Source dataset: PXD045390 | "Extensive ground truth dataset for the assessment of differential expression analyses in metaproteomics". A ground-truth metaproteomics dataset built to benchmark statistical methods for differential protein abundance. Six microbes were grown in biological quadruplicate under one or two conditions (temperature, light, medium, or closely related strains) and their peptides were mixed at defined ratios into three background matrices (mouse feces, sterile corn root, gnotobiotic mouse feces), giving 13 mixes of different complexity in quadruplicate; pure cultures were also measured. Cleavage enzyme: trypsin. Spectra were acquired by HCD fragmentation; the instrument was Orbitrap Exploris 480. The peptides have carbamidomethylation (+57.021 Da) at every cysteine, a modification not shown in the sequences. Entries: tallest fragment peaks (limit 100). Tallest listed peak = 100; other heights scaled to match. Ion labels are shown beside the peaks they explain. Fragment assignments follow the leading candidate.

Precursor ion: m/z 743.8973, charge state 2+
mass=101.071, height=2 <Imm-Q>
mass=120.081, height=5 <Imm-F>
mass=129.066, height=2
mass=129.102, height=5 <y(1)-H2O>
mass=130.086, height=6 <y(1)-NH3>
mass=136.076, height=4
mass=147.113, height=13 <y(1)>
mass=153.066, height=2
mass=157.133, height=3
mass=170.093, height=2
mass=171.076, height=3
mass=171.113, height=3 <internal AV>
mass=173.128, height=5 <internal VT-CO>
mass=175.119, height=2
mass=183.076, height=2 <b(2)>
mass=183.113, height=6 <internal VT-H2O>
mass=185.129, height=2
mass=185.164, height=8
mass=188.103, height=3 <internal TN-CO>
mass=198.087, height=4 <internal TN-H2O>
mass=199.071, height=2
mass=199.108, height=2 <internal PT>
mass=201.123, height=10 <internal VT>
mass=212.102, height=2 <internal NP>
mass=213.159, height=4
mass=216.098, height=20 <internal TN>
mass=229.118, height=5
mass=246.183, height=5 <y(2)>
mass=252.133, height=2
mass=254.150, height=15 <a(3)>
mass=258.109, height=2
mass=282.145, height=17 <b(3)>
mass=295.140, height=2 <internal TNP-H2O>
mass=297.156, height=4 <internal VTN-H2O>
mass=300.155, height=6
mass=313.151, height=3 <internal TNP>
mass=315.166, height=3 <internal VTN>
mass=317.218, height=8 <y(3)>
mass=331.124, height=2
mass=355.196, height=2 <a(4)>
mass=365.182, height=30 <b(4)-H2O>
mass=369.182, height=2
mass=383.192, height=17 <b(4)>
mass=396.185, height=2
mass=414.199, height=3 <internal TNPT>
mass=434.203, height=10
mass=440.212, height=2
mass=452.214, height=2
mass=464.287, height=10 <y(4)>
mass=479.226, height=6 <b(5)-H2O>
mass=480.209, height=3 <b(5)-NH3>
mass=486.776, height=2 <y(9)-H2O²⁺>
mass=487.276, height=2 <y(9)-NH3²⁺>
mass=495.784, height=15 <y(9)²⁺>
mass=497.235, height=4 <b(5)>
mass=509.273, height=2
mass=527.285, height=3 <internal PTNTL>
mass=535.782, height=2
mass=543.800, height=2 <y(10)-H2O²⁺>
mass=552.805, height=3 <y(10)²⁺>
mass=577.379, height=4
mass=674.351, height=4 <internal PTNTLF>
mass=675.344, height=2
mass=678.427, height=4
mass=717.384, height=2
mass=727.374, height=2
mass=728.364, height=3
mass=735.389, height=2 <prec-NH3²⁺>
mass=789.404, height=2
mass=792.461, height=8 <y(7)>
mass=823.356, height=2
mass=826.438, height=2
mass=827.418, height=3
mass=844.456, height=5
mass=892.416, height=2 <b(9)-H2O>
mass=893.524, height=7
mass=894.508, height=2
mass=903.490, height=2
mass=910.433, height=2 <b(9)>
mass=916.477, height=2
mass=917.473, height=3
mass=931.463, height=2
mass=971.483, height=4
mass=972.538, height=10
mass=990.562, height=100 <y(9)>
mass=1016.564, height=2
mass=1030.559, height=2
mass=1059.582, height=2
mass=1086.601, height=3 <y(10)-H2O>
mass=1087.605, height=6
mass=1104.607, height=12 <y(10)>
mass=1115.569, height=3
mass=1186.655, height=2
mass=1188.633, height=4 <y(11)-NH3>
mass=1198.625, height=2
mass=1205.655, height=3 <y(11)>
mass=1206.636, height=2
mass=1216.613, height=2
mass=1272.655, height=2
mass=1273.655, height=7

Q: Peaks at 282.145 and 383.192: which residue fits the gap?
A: Taking the difference yields 101.047, in agreement with threonine (T), residue mass 101.048.

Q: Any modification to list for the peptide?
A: Reportable modification: yes; cyclisation to pyroglutamate on the N-terminus.

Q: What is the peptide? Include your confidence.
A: {"(pyro)-QAVTNPTNTLFAVK": "high, 99%"}

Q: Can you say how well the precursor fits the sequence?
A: The calculated value is m/z 743.8986, and the resulting error is -1.8 ppm.

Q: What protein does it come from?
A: Chaperone protein DnaK (dnaK, Q1MN11, Rhizobium johnstonii), residues 57 to 70; it is shared, with other genes numbering 1.

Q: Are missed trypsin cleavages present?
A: Zero missed sites.